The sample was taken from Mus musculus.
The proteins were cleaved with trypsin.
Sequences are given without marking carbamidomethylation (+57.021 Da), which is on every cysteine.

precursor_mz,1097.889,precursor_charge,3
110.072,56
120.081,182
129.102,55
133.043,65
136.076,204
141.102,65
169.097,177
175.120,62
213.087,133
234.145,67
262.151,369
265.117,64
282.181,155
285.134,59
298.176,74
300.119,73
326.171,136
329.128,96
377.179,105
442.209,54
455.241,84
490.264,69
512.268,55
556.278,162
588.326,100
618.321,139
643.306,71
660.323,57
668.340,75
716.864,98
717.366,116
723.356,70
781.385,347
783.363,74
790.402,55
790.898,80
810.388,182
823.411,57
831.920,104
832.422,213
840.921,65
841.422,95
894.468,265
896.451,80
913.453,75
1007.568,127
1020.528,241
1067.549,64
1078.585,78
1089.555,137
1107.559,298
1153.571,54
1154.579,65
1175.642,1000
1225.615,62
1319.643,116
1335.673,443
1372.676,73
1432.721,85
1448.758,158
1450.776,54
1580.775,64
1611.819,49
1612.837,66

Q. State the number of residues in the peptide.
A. 29 amino acid residues.

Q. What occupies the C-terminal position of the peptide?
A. Arginine, i.e. R.

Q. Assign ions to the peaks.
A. {"175.120": "y1", "262.151": "y2", "377.179": "y3", "490.264": "y4", "618.321": "y5", "781.385": "y6", "894.468": "y7", "1078.585": "y9", "1175.642": "y10", "588.326": "y10(2+)", "1335.673": "y11", "668.340": "y11(2+)", "1448.758": "y12", "1611.819": "y13", "285.134": "b2", "455.241": "b4", "723.356": "b7", "810.388": "b8", "1020.528": "b10", "1107.559": "b11", "1319.643": "b13", "660.323": "b13(2+)", "1432.721": "b14", "716.864": "b14(2+)", "790.402": "b15(2+)", "840.921": "b16(2+)", "1089.555": "b11-18", "831.920": "b16-18(2+)", "913.453": "b17-18(2+)", "141.102": "internal-PA-28", "169.097": "internal-PA", "213.087": "internal-PD", "265.117": "internal-TY", "282.181": "internal-PAL", "298.176": "internal-SPI", "300.119": "internal-SPD", "326.171": "internal-PDL", "329.128": "internal-CPA", "442.209": "internal-LCPA", "110.072": "H immonium", "120.081": "F immonium", "133.043": "C(cam) immonium", "136.076": "Y immonium", "717.366": "b14(2+) isotope", "790.898": "b15(2+) isotope", "841.422": "b16(2+) isotope"}

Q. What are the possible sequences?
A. HFGLGPNSPISPDLFTYLCPALLYQIDSR
Estimated confidence: almost certain
Alternatives: none close